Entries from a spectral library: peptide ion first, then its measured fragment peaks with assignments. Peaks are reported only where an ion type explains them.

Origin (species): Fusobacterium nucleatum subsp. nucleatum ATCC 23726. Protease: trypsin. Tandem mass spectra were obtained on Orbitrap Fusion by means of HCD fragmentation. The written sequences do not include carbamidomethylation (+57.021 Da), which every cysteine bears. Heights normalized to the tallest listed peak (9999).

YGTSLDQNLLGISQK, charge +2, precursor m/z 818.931
136.076 Th, 4343 immonium Y
147.113 Th, 1922 y1
159.076 Th, 595 internal GT
161.092 Th, 388 internal TS-CO
171.077 Th, 972 internal TS-H2O
171.113 Th, 472 internal LG
173.128 Th, 934 internal SL-CO
189.087 Th, 579 internal TS
193.097 Th, 829 a2
199.181 Th, 741 internal LL-CO
201.123 Th, 807 internal SL
216.099 Th, 1684 internal SQ
221.092 Th, 4035 b2
227.176 Th, 384 internal LL
244.094 Th, 720 internal DQ
257.161 Th, 1047 y2-H2O
258.146 Th, 1894 y2-NH3
275.173 Th, 1288 y2
304.131 Th, 1115 b3-H2O
316.152 Th, 493 internal SLD
322.141 Th, 1709 b3
344.195 Th, 402 y3-H2O
345.174 Th, 783 y3-NH3
356.194 Th, 448 internal QNL
362.205 Th, 9999 y3
391.165 Th, 1712 b4-H2O
398.242 Th, 434 internal NLLG
409.176 Th, 491 b4
417.200 Th, 374 internal TSLD
471.223 Th, 1462 internal LDQN
475.289 Th, 1723 y4
504.249 Th, 697 b5-H2O
515.286 Th, 391 y5-NH3
532.312 Th, 9945 y5
619.276 Th, 656 b6-H2O
637.289 Th, 643 b6
645.397 Th, 5185 y6
758.480 Th, 2478 y7
855.489 Th, 425 y8-NH3
872.521 Th, 2973 y8
975.450 Th, 393 b9-NH3
983.554 Th, 1971 y9-NH3
992.475 Th, 449 b9
1000.581 Th, 2004 y9
1098.586 Th, 865 y10-NH3
1115.609 Th, 5302 y10
1228.691 Th, 1770 y11
1315.724 Th, 1357 y12
Confidence: confident

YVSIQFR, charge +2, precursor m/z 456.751
101.071 Th, 368 immonium Q
112.087 Th, 114 immonium R-NH3
120.081 Th, 209 immonium F
136.076 Th, 9999 immonium Y
158.093 Th, 554 y1-NH3
173.129 Th, 906 internal SI-CO
175.119 Th, 1115 y1
187.108 Th, 114 internal VS
201.124 Th, 449 internal SI
235.145 Th, 5971 a2
242.151 Th, 156 internal IQ
248.141 Th, 138 internal QF-CO
263.141 Th, 613 b2
276.135 Th, 140 internal QF
305.163 Th, 655 y2-NH3
322.189 Th, 426 y2
329.184 Th, 594 internal SIQ
332.164 Th, 225 b3-H2O
350.172 Th, 129 b3
432.237 Th, 106 y3-H2O
433.223 Th, 586 y3-NH3
450.249 Th, 845 y3
563.334 Th, 699 y4
632.355 Th, 145 y5-H2O
633.346 Th, 288 y5-NH3
650.368 Th, 8681 y5
731.424 Th, 183 y6-H2O
749.435 Th, 1297 y6
Confidence: confident

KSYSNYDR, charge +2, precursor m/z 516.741
112.087 Th, 1365 immonium R-NH3
136.075 Th, 1661 immonium Y
175.119 Th, 3249 y1
654.290 Th, 3553 y5
817.355 Th, 4548 y6
886.374 Th, 1258 y7-H2O
904.383 Th, 9999 y7
Confidence: confident

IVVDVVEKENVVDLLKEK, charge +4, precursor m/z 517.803
171.149 Th, 3669 internal VV-CO
185.165 Th, 9999 a2
187.108 Th, 3359 internal VD-CO
199.144 Th, 1488 internal VV
201.123 Th, 691 internal VE-CO
213.160 Th, 4328 b2
215.103 Th, 3916 internal VD
229.119 Th, 973 internal VE
242.186 Th, 763 internal LK
258.146 Th, 1514 y2-H2O
276.156 Th, 1362 y2
312.229 Th, 270 b3
314.172 Th, 3034 internal VVD
328.187 Th, 773 internal VVE
357.212 Th, 264 internal VEK
373.228 Th, 267 y6++
386.240 Th, 624 y3-H2O
404.252 Th, 2356 y3
422.760 Th, 353 y7++
427.259 Th, 553 b4
471.259 Th, 512 internal KENV
486.256 Th, 458 internal VEKE
526.323 Th, 287 b5
585.326 Th, 531 y10-NH3++
630.421 Th, 2104 y5
649.372 Th, 348 y11-NH3++
657.886 Th, 1802 y11++
713.399 Th, 895 y12-H2O++
722.407 Th, 1907 y12++
727.428 Th, 369 y6-H2O
745.445 Th, 5693 y6
754.422 Th, 285 b7
763.423 Th, 476 y13-NH3++
771.941 Th, 2610 y13++
812.960 Th, 298 y14-NH3++
813.464 Th, 345 y14-NH3++ M+1
821.473 Th, 1772 y14++
844.513 Th, 3198 y7
870.474 Th, 844 y15-NH3++
878.989 Th, 3503 y15++
928.508 Th, 679 y16++
943.575 Th, 887 y8
1040.590 Th, 568 y9-NH3
1057.620 Th, 1566 y9
1125.596 Th, 598 b10
1169.650 Th, 488 y10-NH3
1186.665 Th, 1719 y10
1314.755 Th, 625 y11
1443.790 Th, 506 y12
Confidence: confident